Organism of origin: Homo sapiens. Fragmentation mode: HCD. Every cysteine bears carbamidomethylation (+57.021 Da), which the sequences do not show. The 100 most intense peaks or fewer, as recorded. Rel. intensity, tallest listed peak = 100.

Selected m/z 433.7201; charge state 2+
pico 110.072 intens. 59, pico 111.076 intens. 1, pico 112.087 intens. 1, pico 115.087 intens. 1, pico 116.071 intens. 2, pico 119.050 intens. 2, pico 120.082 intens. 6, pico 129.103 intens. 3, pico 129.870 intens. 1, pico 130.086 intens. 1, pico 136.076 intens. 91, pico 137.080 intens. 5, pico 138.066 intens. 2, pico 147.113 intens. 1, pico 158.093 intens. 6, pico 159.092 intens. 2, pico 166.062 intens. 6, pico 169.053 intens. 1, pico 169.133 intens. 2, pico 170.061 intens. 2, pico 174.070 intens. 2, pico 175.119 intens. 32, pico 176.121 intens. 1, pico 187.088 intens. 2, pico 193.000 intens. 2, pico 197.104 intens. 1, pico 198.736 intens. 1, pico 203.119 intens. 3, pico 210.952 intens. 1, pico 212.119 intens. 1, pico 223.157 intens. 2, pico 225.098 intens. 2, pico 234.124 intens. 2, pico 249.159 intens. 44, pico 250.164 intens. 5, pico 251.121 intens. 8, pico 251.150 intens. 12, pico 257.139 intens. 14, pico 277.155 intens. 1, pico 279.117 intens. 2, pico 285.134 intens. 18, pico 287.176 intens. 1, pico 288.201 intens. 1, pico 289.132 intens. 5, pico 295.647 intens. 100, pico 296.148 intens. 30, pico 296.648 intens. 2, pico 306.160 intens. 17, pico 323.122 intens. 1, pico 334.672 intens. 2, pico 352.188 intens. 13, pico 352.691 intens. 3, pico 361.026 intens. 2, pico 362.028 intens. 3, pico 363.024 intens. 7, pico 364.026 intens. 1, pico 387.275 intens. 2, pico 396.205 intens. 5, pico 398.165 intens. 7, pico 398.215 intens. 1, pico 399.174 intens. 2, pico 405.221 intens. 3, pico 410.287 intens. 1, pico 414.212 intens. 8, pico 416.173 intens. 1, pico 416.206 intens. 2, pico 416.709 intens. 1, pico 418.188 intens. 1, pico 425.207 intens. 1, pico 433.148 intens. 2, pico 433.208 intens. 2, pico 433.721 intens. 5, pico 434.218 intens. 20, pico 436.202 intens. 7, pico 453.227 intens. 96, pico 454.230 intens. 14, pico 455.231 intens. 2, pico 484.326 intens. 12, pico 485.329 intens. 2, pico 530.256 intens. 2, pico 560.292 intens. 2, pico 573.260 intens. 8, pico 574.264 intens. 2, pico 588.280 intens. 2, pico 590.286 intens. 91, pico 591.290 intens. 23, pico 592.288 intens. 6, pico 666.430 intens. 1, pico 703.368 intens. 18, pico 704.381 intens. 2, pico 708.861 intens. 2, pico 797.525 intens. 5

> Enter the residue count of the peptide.
It has 6 residues.

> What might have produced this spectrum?
YLHFMR
Confidence in the match: 0.98

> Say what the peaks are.
110.072 (imm. H), 111.076 (imm. H 13C), 112.087 (imm. R-NH3), 120.082 (imm. F), 136.076 (imm. Y), 137.080 (imm. Y 13C), 158.093 (y1-NH3), 175.119 (y1), 176.121 (y1 13C), 223.157 (LH-CO internal), 249.159 (a2), 250.164 (a2 13C), 251.121 (FM-CO internal), 251.150 (LH internal), 257.139 (HF-CO internal), 277.155 (b2), 279.117 (FM internal), 285.134 (HF internal), 289.132 (y2-NH3), 295.647 (y4(2+)), 296.148 (y4(2+) 13C), 296.648 (y4(2+) 13C2), 306.160 (y2), 352.188 (y5(2+)), 352.691 (y5(2+) 13C), 396.205 (b3-H2O), 398.215 (LHF internal), 414.212 (b3), 416.173 (HFM internal), 425.207 (precursor-NH3(2+)), 433.721 (precursor(2+)), 436.202 (y3-NH3), 453.227 (y3), 454.230 (y3 13C), 455.231 (y3 13C2), 573.260 (y4-NH3), 574.264 (y4-NH3 13C), 590.286 (y4), 591.290 (y4 13C), 592.288 (y4 13C2), 703.368 (y5)

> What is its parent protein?
Serine/threonine-protein kinase 3 (STK3, Q13188), residues 136 to 141 (other genes whose proteins hold it: 1).

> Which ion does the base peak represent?
m/z 295.647 = y4(2+); the last 4 residues (HFMR), charge 2+.

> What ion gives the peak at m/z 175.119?
Ion: y1. m/z: 175.119. Corresponds to the last residue (R), charge 1+.